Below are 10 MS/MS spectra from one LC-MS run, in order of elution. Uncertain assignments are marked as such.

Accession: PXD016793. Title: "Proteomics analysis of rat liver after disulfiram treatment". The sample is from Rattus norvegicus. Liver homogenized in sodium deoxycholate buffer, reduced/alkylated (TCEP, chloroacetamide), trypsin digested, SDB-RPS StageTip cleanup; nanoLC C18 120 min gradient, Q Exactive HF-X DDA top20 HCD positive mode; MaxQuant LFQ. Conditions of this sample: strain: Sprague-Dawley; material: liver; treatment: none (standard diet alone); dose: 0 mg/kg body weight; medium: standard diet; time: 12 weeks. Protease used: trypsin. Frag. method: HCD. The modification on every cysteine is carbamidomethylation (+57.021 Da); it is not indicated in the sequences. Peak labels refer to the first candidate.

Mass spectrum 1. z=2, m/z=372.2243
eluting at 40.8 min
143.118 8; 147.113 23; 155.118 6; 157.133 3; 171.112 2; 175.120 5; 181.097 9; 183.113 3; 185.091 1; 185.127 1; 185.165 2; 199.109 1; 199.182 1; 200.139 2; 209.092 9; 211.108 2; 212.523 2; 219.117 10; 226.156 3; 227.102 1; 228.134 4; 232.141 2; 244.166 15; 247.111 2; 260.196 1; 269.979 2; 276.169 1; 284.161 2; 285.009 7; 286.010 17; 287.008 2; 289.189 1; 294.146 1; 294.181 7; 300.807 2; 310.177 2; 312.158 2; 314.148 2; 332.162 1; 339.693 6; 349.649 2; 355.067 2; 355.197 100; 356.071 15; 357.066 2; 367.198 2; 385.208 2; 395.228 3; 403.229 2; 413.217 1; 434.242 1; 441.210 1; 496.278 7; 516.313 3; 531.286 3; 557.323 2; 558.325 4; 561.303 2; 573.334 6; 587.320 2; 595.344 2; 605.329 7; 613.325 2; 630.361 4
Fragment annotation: 147.113 = y1+ +K; 289.189 = y3+ +AA; 403.229 = y4+ +N; 516.313 = y5+ +I; 630.361 = y6+ +N; 228.134 = b2+ +LN; 613.325 = y6-NH3+; 211.108 = b2-NH3+; 200.139 = a2+
Putative peptide: LNINAAK
Probability correct: 0.75

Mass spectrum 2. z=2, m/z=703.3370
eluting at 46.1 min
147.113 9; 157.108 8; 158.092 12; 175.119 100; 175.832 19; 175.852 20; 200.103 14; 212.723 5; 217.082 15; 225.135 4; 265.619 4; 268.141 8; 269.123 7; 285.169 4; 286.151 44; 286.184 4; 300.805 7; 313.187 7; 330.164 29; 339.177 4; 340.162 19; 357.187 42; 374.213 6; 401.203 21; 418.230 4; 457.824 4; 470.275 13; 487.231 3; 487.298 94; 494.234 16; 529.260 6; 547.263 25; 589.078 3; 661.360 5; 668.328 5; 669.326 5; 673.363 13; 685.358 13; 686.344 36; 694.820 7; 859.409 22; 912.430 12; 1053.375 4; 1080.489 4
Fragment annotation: 175.119 = y1+ +R; 494.234 = y4+ +STM; 859.409 = y7+ +HLD; 285.169 = b2+ +RQ; 547.263 = b4+ +FD; 912.430 = b7+ +HLD; 157.108 = y1-H2O+; 158.092 = y1-NH3+; 268.141 = b2-NH3+; 694.820 = precursor-NH3++
Putative peptide: RQFDHLDSTMR
Probability correct: 0.60

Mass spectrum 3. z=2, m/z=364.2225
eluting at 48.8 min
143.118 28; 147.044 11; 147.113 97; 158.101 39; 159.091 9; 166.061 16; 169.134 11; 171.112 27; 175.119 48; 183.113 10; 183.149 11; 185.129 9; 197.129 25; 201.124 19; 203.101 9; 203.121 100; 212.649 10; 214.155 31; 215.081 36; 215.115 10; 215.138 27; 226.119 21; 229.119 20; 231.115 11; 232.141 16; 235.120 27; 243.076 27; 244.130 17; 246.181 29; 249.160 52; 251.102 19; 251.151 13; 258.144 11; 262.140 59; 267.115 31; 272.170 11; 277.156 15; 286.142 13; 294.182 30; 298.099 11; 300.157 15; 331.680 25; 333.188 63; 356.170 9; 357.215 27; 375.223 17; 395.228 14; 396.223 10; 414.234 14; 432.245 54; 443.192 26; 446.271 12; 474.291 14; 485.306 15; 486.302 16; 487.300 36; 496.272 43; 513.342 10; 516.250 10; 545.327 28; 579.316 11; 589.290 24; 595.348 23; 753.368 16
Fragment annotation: no ion series assigned
Putative peptide: no reliable match

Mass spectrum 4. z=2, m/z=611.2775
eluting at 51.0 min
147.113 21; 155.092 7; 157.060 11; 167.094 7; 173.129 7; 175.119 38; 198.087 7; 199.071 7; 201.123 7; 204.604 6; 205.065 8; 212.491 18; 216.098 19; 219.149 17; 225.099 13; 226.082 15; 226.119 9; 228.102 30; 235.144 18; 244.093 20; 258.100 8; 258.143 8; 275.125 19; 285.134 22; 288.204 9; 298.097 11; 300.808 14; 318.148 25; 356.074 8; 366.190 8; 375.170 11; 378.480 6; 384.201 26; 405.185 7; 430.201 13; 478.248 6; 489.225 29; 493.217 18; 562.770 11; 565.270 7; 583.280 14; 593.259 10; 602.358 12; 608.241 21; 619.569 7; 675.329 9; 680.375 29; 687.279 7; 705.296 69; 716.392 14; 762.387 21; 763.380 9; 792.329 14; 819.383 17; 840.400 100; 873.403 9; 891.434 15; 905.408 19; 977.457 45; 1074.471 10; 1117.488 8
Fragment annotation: 175.119 = y1+ +R; 288.204 = y2+ +I; 602.358 = y5+ +LSN; 762.387 = y6+ +C; 891.434 = y7+ +E; 244.093 = b2+ +NE; 226.082 = b2-H2O+; 216.098 = a2+
Putative peptide: NESECLSNIR
Probability correct: 0.85
Error: -4.2 ppm
Likely co-fragmented peptide: LGM[+15.9949]LSPDGTCR (2+, m/z 611.78): 318.148 = b3+; 493.217 = y4+; 608.241 = y5+; 705.296 = y6+; 792.329 = y7+; 905.408 = y8+

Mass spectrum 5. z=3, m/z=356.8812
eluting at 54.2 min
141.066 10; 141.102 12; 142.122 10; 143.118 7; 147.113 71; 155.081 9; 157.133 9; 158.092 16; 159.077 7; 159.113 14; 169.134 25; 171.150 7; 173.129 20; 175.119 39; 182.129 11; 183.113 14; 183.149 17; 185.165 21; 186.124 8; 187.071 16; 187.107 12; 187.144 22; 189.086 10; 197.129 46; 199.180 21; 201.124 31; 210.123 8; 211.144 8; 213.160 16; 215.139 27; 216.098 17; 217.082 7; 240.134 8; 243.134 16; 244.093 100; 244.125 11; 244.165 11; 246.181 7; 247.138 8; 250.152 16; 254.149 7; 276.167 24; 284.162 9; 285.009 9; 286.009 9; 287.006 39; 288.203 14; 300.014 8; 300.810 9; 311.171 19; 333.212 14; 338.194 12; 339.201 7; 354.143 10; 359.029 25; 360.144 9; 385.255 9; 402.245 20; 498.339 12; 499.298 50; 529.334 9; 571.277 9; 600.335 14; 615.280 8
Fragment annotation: no ion series assigned
Putative peptide: no confident match

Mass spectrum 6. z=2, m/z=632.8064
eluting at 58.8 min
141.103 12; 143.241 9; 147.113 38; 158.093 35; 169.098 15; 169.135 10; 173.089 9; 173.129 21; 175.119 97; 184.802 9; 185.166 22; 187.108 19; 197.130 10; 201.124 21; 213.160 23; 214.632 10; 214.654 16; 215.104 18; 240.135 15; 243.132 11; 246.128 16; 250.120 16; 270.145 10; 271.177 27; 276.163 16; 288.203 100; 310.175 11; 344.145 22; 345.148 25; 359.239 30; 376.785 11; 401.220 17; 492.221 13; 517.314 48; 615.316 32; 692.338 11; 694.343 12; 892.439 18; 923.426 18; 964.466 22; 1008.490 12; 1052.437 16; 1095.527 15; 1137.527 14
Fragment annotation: 147.113 = y1+ +K; 492.221 = y4+ +ACN; 692.338 = y6+ +SI; 923.426 = y8+ +AC; 1052.437 = y9+ +E; 213.160 = b2+ +VL; 185.166 = a2+
Putative peptide: VLEACSIACNK
Probability correct: 0.65

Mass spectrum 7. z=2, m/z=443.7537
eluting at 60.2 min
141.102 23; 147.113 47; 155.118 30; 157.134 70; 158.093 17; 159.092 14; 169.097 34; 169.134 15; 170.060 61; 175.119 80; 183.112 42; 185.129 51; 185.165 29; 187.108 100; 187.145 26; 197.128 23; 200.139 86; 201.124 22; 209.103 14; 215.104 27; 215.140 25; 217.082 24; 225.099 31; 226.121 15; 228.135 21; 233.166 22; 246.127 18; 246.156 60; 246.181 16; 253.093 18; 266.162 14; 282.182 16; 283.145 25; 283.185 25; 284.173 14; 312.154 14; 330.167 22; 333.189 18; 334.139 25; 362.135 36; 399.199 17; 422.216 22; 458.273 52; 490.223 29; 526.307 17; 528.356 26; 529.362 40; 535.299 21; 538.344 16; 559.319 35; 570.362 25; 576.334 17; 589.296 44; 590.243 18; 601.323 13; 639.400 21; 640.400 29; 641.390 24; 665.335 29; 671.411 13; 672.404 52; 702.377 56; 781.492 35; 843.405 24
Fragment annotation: 175.119 = y1+ +R; 246.156 = y2+ +A; 490.223 = y4+ +ED; 589.296 = y5+ +V; 702.377 = y6+ +L; 185.129 = b2+ +AL; 158.093 = y1-NH3+; 157.134 = a2+
Putative peptide: ALLVEDAR
Probability correct: 0.75

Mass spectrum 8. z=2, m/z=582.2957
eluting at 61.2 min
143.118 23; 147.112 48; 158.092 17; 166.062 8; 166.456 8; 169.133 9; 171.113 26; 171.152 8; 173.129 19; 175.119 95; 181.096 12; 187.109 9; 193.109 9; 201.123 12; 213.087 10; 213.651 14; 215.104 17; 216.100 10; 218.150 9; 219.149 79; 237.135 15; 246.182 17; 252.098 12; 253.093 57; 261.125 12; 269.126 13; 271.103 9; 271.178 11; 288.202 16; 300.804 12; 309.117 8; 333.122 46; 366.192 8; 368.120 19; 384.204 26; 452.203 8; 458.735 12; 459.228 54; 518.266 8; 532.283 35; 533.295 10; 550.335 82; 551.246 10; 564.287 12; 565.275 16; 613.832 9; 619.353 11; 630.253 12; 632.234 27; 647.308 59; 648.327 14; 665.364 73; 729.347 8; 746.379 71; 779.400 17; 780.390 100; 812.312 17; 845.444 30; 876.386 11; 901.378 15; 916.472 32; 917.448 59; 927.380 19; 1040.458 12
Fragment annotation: no ion series assigned
Putative peptide: unassigned

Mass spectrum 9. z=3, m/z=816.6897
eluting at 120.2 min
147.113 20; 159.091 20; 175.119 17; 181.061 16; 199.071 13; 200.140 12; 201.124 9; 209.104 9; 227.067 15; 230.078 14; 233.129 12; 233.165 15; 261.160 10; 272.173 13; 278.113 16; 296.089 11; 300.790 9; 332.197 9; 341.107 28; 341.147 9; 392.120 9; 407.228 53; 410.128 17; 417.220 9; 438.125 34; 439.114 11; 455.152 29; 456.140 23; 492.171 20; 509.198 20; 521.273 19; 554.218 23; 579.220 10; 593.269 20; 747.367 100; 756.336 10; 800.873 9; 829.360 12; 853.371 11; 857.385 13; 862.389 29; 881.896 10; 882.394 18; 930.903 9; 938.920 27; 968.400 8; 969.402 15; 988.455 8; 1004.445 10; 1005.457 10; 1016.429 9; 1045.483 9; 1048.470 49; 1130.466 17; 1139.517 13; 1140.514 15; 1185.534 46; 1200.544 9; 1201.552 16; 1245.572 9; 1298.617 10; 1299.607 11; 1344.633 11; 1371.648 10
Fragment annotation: no ion series assigned
Putative peptide: unknown

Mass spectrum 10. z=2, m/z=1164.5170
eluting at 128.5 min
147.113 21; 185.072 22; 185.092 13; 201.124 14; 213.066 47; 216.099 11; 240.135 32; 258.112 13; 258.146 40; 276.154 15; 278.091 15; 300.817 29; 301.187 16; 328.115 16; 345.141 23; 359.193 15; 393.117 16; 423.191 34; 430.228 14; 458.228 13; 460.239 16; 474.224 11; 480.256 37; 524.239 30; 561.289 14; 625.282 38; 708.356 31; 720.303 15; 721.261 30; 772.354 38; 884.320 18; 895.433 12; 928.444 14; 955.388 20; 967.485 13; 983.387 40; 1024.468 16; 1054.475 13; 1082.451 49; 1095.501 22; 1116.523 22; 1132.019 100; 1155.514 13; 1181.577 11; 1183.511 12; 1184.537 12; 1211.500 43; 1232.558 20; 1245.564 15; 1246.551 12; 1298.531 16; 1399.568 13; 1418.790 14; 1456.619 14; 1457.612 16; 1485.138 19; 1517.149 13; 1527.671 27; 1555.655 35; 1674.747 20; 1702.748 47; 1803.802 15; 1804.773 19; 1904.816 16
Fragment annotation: no ion series assigned
Putative peptide: not identified